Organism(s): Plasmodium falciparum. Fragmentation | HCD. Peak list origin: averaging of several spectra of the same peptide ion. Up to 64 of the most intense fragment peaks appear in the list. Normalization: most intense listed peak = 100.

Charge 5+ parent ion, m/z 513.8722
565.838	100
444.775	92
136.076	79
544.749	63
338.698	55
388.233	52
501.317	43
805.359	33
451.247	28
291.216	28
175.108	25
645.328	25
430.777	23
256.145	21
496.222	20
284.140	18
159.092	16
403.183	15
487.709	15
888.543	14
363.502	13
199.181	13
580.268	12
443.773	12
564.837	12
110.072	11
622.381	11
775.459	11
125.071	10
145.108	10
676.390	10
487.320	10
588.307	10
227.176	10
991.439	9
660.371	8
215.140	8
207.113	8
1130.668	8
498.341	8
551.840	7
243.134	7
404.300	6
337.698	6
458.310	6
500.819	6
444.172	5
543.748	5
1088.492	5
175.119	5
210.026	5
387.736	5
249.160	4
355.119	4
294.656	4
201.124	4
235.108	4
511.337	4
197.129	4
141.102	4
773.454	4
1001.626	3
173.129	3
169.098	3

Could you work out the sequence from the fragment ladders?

Taking the precursor at m/z 513.8722 with its charge of 5+, we get a neutral mass of 2564.325 Da.

y fragments, read from the C-terminus, starting with one water and one proton (19.018):
y1 291.216: +272.198 = K(+144.10)
y ion 451.247: +160.031 = tentatively C + G, order unknown
y ion 588.307: +137.060 = H
y ion 645.328: +57.021 = G
y ion 805.359: +160.031 = tentatively C + G, order unknown
y ion 991.439: +186.080 = W
y ion 1088.492: +97.053 = P
Final y -> MH+: 1476.84 = an unassigned stretch

b-ion series, N-terminus onward, starting at 1.007 (a proton):
b ion 676.390: +675.383 = an unassigned stretch
b ion 775.459: +99.069 = V
b ion 888.543: +113.084 = L/I
b ion 1001.626: +113.083 = L/I
b ion 1130.668: +129.042 = E

The complement of y 1088.492 lies 347.18 from b 1130.668: an unassigned stretch

Together the steps give <gap 675.383>VLLE<gap 347.18>PW<gap 160.031>GH<gap 160.031>K(itraq4), with each open stretch written as its mass. L is written for L/I.

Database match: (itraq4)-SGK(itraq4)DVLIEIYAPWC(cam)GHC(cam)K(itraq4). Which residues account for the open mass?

- (itraq4)-SGK(itraq4)D: calculated 675.380, observed 675.383
- IYA: calculated 347.185, observed 347.18
- C(cam): calculated 160.031, observed 160.031
- C(cam): calculated 160.031, observed 160.031
Total: 2564.325 Da calculated, 2564.325 Da from the precursor.

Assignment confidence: near certain, 99%
Fragment annotation: 291.216 -> y1+; 451.247 -> y2+; 588.307 -> y3+; 294.656 -> y3++; 645.328 -> y4+; 805.359 -> y5+; 403.183 -> y5++; 991.439 -> y6+; 496.222 -> y6++; 1088.492 -> y7+; 544.749 -> y7++; 363.502 -> y7+++; 580.268 -> y8++; 676.390 -> b4+; 338.698 -> b4++; 775.459 -> b5+; 388.233 -> b5++; 888.543 -> b6+; 444.775 -> b6++; 1001.626 -> b7+; 501.317 -> b7++; 1130.668 -> b8+; 565.838 -> b8++; 622.381 -> b9++; 487.709 -> y6-NH3++; 141.102 -> AP-CO internal; 169.098 -> AP internal; 199.181 -> LI-CO internal; 207.113 -> YA-CO internal; 215.140 -> IE-CO internal; 227.176 -> LI internal; 235.108 -> YA internal; 243.134 -> IE internal; 256.145 -> PW-CO internal; 284.140 -> PW internal; 355.119 -> C(cam)GH internal; 444.172 -> PWC(cam) internal; 110.072 -> imm H; 136.076 -> imm Y; 159.092 -> imm W; 145.108 -> whole tag